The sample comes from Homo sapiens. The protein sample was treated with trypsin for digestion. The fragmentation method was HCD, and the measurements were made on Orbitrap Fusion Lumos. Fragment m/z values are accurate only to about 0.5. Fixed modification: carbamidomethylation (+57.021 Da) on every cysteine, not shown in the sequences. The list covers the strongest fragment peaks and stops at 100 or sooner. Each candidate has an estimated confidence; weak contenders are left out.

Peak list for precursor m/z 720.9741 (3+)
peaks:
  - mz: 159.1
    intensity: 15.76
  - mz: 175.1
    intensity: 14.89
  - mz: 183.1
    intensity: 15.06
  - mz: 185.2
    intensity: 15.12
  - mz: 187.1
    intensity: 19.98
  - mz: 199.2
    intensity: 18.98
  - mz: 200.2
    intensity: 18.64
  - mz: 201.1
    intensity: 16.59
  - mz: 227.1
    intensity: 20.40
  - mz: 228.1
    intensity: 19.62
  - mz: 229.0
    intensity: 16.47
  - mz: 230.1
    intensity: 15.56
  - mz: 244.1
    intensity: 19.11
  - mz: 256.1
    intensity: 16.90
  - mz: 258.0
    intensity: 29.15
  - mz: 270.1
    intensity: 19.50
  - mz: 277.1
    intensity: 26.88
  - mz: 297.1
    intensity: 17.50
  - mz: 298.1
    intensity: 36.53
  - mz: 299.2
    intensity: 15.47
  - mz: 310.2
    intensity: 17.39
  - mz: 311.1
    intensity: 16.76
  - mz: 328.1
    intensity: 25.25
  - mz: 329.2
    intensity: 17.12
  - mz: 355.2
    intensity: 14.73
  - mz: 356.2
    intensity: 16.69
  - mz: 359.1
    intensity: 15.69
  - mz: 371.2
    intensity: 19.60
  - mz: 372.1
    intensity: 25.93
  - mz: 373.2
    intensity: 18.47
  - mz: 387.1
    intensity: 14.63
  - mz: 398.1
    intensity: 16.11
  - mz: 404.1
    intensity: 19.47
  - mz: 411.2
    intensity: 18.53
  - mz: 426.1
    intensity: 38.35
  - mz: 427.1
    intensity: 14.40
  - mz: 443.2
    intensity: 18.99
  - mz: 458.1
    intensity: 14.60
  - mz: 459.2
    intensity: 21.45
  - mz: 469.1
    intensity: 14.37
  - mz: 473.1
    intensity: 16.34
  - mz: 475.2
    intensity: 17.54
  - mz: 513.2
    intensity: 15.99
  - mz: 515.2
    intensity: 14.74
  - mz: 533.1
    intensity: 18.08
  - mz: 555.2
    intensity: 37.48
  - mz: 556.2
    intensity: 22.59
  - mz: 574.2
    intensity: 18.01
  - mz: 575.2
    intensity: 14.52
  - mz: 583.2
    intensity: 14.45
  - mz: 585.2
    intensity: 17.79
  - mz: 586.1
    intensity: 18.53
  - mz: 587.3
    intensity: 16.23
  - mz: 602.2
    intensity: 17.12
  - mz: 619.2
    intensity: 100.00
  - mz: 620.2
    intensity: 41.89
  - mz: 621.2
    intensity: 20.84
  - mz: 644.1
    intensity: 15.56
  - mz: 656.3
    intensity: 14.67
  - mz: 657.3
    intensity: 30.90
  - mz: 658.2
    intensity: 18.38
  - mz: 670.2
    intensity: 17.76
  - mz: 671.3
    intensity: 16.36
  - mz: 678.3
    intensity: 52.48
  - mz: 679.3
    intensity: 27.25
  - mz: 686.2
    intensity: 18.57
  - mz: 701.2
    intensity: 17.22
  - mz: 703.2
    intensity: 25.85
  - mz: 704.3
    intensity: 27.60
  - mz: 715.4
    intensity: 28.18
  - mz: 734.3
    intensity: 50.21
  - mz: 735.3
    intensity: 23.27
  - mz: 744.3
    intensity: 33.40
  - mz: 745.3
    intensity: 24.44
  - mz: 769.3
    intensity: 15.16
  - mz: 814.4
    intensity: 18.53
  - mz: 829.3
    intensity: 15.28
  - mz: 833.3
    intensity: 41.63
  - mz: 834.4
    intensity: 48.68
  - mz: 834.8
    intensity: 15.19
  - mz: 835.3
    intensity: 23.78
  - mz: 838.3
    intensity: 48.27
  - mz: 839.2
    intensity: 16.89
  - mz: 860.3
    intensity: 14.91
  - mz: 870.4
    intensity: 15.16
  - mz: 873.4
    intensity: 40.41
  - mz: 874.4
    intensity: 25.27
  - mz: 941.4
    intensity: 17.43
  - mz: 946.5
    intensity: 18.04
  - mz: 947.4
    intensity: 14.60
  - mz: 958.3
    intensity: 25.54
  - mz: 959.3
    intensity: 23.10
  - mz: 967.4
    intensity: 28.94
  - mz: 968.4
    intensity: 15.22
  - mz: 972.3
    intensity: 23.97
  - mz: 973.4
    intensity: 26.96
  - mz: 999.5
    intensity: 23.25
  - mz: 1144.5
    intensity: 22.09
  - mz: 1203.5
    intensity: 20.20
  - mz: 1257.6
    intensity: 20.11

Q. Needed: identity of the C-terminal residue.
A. Lysine (K).

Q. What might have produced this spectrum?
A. [Gln->pyro-Glu]-QWQCDQEPCLVDPDM[Oxidation]IK (confidence 99%)

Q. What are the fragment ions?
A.
159.1 → W immonium
298.1 → b2
426.1 → b3
427.1 → b3+i
586.1 → b4
602.2 → y10^2 or y5-NH3
619.2 → y5
620.2 → y5+i
701.2 → b5
734.3 → y6
735.3 → y6+i
829.3 → b6
833.3 → y7
946.5 → y8
958.3 → b7
1203.5 → y10

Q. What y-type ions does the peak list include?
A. y5, y6, y7, y8 and y10.

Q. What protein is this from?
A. Tubulointerstitial nephritis antigen-like (TINAGL1, Q9GZM7), residues 132 to 148.